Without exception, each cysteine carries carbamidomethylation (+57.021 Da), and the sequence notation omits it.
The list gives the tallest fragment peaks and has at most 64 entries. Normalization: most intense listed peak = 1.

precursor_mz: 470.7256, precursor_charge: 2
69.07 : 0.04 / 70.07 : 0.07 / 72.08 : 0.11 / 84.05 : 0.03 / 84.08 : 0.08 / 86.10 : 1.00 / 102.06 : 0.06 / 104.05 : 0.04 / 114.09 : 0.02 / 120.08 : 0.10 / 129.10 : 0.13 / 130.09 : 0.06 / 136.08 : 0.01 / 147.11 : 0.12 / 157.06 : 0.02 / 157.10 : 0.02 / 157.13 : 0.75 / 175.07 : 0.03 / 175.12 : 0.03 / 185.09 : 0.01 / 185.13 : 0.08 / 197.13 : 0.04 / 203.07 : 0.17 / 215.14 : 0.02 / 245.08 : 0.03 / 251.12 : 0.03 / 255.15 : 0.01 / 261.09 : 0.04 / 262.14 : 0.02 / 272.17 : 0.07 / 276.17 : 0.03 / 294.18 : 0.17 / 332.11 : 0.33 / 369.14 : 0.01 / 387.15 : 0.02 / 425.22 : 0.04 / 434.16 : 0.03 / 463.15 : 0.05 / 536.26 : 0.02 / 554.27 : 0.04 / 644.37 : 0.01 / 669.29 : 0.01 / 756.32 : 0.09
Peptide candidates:
1. AISDEMFK [99%]
Molecular formula: C41H65N9O14S; Calculated monoisotopic mass: 939.4372 Da; Matched intensity: 85%; Cleavages seen: 6 of 7; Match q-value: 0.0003; Source protein: Dystonin (DST, Q03001); Species: Homo sapiens; Precursor neutral mass: 939.437 Da
Peak assignments: 84.05 = imm(E-H2O) | 84.08 = imm(K-NH3) | 86.10 = imm(L/I) | 102.06 = imm(E) | 104.05 = imm(M) | 120.08 = imm(F) | 129.10 = y1-H2O | 130.09 = y1-NH3 | 147.11 = y1 | 157.13 = a2 | 175.07 = internal SD-CO | 185.13 = b2 | 203.07 = internal SD | 245.08 = internal DE | 261.09 = internal EM | 276.17 = y2-H2O | 294.18 = y2 | 332.11 = internal SDE | 425.22 = y3 | 463.15 = internal SDEM | 536.26 = y4-H2O | 554.27 = y4 | 669.29 = y5 | 756.32 = y6

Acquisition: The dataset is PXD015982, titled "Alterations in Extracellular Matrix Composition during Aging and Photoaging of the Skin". This sample is of Homo sapiens origin. Experimental condition: material: skin, hip. The digestion used trypsin. The instrument in this experiment was LTQ Orbitrap Velos.